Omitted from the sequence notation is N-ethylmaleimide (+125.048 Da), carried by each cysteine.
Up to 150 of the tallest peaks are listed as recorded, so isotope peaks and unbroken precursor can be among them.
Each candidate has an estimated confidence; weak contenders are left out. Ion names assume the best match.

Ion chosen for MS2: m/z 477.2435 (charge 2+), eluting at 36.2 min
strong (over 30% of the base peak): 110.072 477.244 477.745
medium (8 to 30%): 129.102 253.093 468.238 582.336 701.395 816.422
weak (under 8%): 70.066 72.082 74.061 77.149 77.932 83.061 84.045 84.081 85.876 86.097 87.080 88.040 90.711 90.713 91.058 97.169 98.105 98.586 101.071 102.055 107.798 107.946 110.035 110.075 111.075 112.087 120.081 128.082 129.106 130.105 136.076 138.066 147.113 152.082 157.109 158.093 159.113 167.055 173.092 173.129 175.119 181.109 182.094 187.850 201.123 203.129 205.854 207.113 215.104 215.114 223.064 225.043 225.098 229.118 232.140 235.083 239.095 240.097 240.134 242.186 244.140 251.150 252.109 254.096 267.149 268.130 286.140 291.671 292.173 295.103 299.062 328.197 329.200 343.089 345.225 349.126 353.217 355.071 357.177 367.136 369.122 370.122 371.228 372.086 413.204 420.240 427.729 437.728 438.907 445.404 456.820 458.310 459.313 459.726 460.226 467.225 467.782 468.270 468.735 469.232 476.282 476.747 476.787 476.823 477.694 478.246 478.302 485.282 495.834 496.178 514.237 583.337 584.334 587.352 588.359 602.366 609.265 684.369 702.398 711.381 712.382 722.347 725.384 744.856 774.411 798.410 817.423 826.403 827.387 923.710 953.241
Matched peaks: 175.12 y1, 232.14 y2, 345.23 y3, 458.31 y4, 587.35 y5, 701.40 y6, 816.42 y7, 253.09 b2, 367.14 b3, 496.18 b4, 609.27 b5, 722.35 b6, 157.11 y1-H2O, 158.09 y1-NH3, 215.11 y2-NH3, 328.20 y3-NH3, 684.37 y6-NH3, 798.41 y7-H2O, 235.08 b2-H2O, 349.13 b3-H2O, 225.10 a2, 468.24 prec-H2O(2+), 477.24 prec(2+), 357.18 internal NEL, 84.05 imm. E-H2O, 86.10 imm. L/I, 88.04 imm. D, 102.06 imm. E, 110.07 imm. H, 112.09 imm. R-NH3, 111.08 imm. H M+1, 254.10 b2 M+1, 459.31 y4 M+1, 468.74 prec-H2O(2+) M+1, 477.75 prec(2+) M+1, 478.25 prec(2+) M+2, 588.36 y5 M+1, 702.40 y6 M+1, 817.42 y7 M+1
Match: HDNELIGR (very strong)
Elemental formula: C39H64N14O14; Mass error: -0.2 ppm; Matched intensity: 70%; Protein: Protein unc-13 homolog 4B (stac, Q9VBY8); Protein's organism: Drosophila melanogaster

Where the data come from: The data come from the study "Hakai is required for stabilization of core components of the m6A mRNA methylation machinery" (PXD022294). The sample under study is from Drosophila melanogaster. Protein digestion was performed with trypsin. Acquisition details: instrument Q Exactive Plus, fragmentation HCD.